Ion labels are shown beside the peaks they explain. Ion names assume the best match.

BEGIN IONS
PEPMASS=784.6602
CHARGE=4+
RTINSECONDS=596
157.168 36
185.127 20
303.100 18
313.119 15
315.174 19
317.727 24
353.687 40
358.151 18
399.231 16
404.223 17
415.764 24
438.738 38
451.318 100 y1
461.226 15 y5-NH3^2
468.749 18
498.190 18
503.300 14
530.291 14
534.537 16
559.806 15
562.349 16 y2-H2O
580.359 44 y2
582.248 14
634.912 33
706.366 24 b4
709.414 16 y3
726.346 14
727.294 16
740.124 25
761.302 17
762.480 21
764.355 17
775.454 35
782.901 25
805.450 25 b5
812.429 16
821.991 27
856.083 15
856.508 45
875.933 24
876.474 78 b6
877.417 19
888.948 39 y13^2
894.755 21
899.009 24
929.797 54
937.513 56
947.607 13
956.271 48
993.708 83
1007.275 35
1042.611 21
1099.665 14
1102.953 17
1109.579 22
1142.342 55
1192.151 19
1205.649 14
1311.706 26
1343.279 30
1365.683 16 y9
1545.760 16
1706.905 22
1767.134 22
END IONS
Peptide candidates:
1. [TMTpro]-TQDGVALEIQPLNSQEGIDNEEK[TMTpro], probability 90%
Mods: a TMTpro tag on the N-terminus and a TMTpro tag on K23
Molecular formula: C121[13C]14H221N31[15N]4O49
Bond coverage: 8 of 22
Protein match: Plasma membrane calcium-transporting ATPase 4 (ATP2B4, P23634)
Location: 315-337
Organism: Homo sapiens

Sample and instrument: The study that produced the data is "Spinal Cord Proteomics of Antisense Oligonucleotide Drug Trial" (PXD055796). Source species: Homo sapiens. Sample conditions: run type: fraction series; material: spinal cord tissue; extract: high-pH reversed-phase peptide fraction; fraction: 54. Digestion: trypsin. Data were collected with HCD fragmentation on Orbitrap Astral.